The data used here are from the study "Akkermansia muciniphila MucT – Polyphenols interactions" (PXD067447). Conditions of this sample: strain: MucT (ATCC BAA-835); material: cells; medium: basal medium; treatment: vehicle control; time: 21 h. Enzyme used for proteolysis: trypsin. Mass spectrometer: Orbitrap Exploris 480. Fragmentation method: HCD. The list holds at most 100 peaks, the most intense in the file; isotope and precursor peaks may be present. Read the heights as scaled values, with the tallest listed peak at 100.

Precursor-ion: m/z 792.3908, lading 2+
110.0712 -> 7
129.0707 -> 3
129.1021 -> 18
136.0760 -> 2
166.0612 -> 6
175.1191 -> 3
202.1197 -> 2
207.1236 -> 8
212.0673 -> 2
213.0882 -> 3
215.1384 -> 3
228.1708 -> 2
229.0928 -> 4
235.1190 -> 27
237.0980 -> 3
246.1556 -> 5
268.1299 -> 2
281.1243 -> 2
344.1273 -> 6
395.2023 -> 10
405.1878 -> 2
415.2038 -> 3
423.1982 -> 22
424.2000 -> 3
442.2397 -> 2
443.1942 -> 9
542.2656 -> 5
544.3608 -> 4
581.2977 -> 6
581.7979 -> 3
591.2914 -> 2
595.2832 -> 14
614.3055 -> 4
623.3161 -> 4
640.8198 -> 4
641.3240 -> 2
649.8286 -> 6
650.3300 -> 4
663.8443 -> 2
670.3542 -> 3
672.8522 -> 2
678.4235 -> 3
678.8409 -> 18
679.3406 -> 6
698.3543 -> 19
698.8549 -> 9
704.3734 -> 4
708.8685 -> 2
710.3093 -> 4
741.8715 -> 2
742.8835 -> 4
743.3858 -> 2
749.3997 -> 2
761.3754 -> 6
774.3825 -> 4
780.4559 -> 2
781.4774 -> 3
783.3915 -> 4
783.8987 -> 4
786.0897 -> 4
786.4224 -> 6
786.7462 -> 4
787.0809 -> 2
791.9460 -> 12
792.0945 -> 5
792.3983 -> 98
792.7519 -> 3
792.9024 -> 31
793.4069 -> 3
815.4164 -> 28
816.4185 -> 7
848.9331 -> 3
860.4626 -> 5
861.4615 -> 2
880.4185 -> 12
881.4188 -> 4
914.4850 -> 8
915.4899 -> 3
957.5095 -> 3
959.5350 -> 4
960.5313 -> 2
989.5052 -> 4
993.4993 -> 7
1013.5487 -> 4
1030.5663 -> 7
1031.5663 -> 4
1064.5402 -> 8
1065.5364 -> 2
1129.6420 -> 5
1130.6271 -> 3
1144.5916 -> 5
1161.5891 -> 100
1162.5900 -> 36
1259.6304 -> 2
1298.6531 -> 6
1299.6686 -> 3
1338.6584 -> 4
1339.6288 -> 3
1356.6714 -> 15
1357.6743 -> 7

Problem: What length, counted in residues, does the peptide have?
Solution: Peptide length = 15 residues.

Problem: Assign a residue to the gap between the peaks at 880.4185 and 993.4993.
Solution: It works out to 113.0808, which fits leucine or isoleucine (L/I) (residue mass 113.0841).

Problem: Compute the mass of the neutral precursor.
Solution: 1582.767 Da; that is (m/z − 1.00728) times 2.

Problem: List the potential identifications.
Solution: TSPHPALGIDYGEAR
Reliability: probable

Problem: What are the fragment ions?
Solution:
175.1191 y1
246.1556 y2
595.2832 y5
710.3093 y6
880.4185 y8
993.4993 y9
1064.5402 y10
1161.5891 y11
581.2977 y11²⁺
1298.6531 y12
649.8286 y12²⁺
698.3543 y13²⁺
741.8715 y14²⁺
423.1982 b4
591.2914 b6
704.3734 b7
989.5052 b10
640.8198 y12-H2O²⁺
268.1299 b3-H2O
405.1878 b4-H2O
395.2023 a4
783.3915 precursor-H2O²⁺
792.3983 precursor²⁺
207.1236 int(PH-CO)
235.1190 int(PH)
110.0712 Imm-H
136.0760 Imm-Y
424.2000 b4+i
581.7979 y11²⁺+i
641.3240 y12-H2O²⁺+i
650.3300 y12²⁺+i
698.8549 y13²⁺+i
783.8987 precursor-H2O²⁺+i
792.9024 precursor²⁺+i
793.4069 precursor²⁺+2i
881.4188 y8+i
1065.5364 y10+i
1162.5900 y11+i

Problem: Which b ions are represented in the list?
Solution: b4, b6, b7 and b10.

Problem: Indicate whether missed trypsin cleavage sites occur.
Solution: Missed cleavages: none.

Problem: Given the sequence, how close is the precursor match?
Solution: Computed m/z 792.3943, giving -4.4 ppm error.